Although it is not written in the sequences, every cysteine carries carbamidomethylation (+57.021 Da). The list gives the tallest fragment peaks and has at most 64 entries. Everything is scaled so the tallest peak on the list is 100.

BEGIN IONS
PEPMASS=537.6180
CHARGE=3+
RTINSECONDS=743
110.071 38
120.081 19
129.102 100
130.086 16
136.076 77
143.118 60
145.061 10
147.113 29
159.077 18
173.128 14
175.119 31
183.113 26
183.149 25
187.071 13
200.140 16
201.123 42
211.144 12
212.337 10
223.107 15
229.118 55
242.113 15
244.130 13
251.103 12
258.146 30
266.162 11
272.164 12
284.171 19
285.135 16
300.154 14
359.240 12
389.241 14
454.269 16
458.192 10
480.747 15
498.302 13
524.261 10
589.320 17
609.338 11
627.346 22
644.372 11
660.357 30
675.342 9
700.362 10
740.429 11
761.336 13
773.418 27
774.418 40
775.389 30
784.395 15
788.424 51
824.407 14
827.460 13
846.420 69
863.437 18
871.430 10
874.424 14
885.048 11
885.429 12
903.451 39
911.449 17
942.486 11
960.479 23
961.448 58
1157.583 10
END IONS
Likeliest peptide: KDPISQDSLETIHK [confident]
Bond coverage: 9 of 13
Protein's organism: Saccharomyces cerevisiae
Observed mass: 1609.832 Da
Cleavage: one end was not made by the enzyme
Order taken from the database: K1-D2, P3-I4, S5-Q6, T11-I12
Fragment ions:
- y1, 147.113
- y2, 284.171
- y4, 498.302
- y5, 627.346
- y6, 740.429
- y7, 827.460
- y8, 942.486
- y10, 1157.583
- b2, 244.130
- b4, 454.269
- b7, 784.395
- b8, 871.430
- y1-18, 129.102
- y1-17, 130.086
- y2-18, 266.162
- y5-18, 609.338
- b5-17, 524.261
- imm. H, 110.071

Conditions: The material is from Saccharomyces cerevisiae. Recorded for this sample: material: affinity-purified protein complexes from cell lysate; medium: YPD rich medium; time: grown to OD600 1.0; extract: anti-FLAG or IgG bead affinity purification, on-bead trypsin digest. Proteins were proteolysed with trypsin. Spectra from Q Exactive HF, fragmentation method HCD.